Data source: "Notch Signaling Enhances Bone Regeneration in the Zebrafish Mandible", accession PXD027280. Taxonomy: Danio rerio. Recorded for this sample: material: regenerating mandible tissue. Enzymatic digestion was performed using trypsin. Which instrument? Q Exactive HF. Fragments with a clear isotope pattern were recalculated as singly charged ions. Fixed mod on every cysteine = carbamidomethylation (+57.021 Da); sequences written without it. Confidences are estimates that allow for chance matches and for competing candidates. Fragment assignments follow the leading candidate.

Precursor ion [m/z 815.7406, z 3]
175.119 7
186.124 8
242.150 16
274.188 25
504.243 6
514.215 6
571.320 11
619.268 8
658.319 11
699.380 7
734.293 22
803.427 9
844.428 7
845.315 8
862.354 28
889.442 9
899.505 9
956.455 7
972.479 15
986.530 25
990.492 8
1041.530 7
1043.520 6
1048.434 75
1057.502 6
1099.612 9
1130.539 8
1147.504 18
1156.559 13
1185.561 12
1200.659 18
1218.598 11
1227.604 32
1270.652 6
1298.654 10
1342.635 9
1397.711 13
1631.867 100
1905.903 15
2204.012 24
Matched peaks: 1227.60: y11; 972.48: y8; 1218.60: b11; 658.32: y5; 1342.64: y12; 889.44: b8; 1130.54: y10; 990.49: b9; 844.43: y7; 1043.52: y9
Plausible peptides: {"NYKPETGVTIDPSAQSVSFYNK": "good"}
PTMs: none
Elemental formula: C109H165N27O37
Mass error: +5.7 ppm
Bonds covered: 9 of 21
Organism: Danio rerio
Precursor neutral mass: 2444.200 Da